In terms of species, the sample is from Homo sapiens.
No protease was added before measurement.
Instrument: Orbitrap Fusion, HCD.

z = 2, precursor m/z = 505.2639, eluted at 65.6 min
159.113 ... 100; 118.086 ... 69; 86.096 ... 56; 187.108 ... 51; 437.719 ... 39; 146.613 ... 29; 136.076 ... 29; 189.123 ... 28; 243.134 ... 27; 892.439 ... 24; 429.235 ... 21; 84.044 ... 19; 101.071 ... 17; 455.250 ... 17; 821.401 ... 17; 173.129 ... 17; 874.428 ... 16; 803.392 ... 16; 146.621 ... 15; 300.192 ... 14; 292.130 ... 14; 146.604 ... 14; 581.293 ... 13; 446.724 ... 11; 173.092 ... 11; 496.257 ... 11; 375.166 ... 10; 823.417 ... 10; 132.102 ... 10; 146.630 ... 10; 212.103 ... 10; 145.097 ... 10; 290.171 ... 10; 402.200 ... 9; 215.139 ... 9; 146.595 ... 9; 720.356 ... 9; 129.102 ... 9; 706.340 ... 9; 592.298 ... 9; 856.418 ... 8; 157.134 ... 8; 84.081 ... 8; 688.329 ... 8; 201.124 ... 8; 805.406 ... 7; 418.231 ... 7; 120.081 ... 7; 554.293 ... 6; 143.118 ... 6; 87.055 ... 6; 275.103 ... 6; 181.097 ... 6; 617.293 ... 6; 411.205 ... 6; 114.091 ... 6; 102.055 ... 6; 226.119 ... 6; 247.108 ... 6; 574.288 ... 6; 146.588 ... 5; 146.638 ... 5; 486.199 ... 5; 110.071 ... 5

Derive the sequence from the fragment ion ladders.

The neutral mass calculated from the precursor m/z 505.2639 and charge 2+ is 1008.513 Da.

y series read C-terminus first; origin at water plus a proton (19.018):
y1 118.086: +99.068 = V
y2 189.123: +71.037 = A
y3 290.171: +101.048 = T
y4 418.231: +128.060 = Q
y5 581.293: +163.062 = Y
y7 823.417: +242.124 = a gap that fits E + L/I, or K + N (order open)
Last y ion to MH+: 186.10 = a gap that fits S + V (order open)

For the b series, read from the N-terminus and start from a proton (1.007):
b2 187.108: +186.101 = a gap that fits S + V (order open)
b3 300.192: +113.084 = L/I
b4 429.235: +129.043 = E
b5 592.298: +163.063 = Y
b6 720.356: +128.058 = Q
b7 821.401: +101.045 = T
b8 892.439: +71.038 = A
Last b -> MH+ - H2O (whole peptide): 99.07 = V

Partial sequence: [186.101]LEYQTAV. Any L could be I.

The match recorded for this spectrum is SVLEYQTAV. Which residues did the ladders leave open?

186.101 Da is SV, whose residues add up to 186.100.
The peptide's calculated mass is 1008.513 Da.

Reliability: very high
Labelled peaks: 159.113 -> a2+ | 118.086 -> y1+ | 86.096 -> imm(L/I) | 187.108 -> b2+ | 136.076 -> imm(Y) | 189.123 -> y2+ | 243.134 -> int(LE) | 892.439 -> b8+ | 429.235 -> b4+ | 84.044 -> imm(E-H2O) | 101.071 -> imm(Q) | 821.401 -> b7+ | 874.428 -> b8-H2O+ | 803.392 -> b7-H2O+ | 300.192 -> b3+ | 292.130 -> int(YQ) | 581.293 -> y5+ | 173.092 -> int(TA) | 496.257 -> precursor-H2O++ | 823.417 -> y7+ | 145.097 -> int(TA-CO) | 290.171 -> y3+ | 215.139 -> int(LE-CO) | 720.356 -> b6+ | 592.298 -> b5+ | 805.406 -> y7-H2O+ | 418.231 -> y4+ | 102.055 -> imm(E) | 574.288 -> b5-H2O+